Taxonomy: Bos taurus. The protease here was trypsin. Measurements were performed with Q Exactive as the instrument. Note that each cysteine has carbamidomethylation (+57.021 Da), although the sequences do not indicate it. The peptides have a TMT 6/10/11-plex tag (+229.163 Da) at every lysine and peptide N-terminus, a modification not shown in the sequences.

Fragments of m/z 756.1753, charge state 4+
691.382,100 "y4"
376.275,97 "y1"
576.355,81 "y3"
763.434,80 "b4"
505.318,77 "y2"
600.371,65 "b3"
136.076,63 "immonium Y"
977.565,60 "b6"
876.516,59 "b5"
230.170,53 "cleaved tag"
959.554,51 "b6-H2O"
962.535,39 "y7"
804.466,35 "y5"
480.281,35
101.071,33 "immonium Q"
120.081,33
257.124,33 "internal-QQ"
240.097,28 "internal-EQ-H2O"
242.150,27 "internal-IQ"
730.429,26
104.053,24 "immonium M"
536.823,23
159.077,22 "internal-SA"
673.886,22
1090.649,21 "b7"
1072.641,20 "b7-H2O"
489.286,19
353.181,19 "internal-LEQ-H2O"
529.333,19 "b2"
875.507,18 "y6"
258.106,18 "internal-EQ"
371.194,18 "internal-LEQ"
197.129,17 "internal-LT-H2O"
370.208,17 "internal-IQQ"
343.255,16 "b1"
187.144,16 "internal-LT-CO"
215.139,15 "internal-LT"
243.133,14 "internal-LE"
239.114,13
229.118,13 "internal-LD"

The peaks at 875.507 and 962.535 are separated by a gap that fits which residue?
The spacing of 87.028 matches serine (S), whose residue mass is 87.032.

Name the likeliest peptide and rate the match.
  LWAYLTIQQLLEQMVSALDAEK (0.99)

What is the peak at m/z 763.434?
The peak at m/z 763.434 is the ion b4, which here means the first 4 residues (LWAY), charge 1+.

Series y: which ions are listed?
y1, y2, y3, y4, y5, y6 and y7.

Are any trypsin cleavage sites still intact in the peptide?
Zero.

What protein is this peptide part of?
Inter-alpha-trypsin inhibitor heavy chain H4 (ITIH4, Q3T052), residues 548 to 569.